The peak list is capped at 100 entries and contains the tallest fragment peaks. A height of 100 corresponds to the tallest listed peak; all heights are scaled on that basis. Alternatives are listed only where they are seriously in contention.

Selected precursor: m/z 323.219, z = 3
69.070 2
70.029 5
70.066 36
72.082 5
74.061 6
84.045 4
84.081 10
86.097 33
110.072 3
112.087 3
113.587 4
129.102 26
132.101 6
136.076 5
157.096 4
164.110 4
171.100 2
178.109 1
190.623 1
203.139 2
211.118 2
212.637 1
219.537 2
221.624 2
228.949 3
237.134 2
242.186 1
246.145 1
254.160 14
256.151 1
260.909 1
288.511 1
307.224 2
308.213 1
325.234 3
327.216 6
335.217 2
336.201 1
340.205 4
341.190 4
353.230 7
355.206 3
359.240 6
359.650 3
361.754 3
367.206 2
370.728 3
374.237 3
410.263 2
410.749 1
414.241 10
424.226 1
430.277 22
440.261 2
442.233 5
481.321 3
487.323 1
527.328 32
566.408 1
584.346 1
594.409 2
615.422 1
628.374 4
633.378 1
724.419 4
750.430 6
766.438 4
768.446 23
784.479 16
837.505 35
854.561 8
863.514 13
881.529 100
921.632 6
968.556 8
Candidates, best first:
* RPVKLKNL, 99%
PTMs: none; Calculated mass: 966.6338 Da; Intensity explained: 25%; Source protein: 2'-5'-oligoadenylate synthase 3 (OAS3, Q9Y6K5); Taxon: Homo sapiens; Residues the ladder does not order: R1-P2
Assigned peaks: 70.07 (immonium P), 86.10 (immonium L/I), 254.16 (b2+), 84.08 (immonium K-NH3), 353.23 (b3+), 132.10 (y1+), 72.08 (immonium V), 481.32 (b4+), 374.24 (y3+), 112.09 (immonium R-NH3), 325.23 (a3+), 361.75 (b6++), 237.13 (b2-NH3+), 335.22 (b3-H2O+), 594.41 (b5+), 410.26 (b7-NH3++), 566.41 (a5+), 336.20 (b3-NH3+), 308.21 (y5++), 246.15 (y2+), 487.32 (y4+), 615.42 (y5+)

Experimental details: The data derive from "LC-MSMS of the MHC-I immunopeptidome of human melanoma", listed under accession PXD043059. The sample was prepared from Homo sapiens. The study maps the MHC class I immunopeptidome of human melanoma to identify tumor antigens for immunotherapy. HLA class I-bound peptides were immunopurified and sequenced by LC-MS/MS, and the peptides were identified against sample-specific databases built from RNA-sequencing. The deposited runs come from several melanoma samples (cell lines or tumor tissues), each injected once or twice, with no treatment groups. Conditions of this sample: extract: MHC class I immunoprecipitated peptides. Enzyme: none (no digestion step). MS used: orbitrap.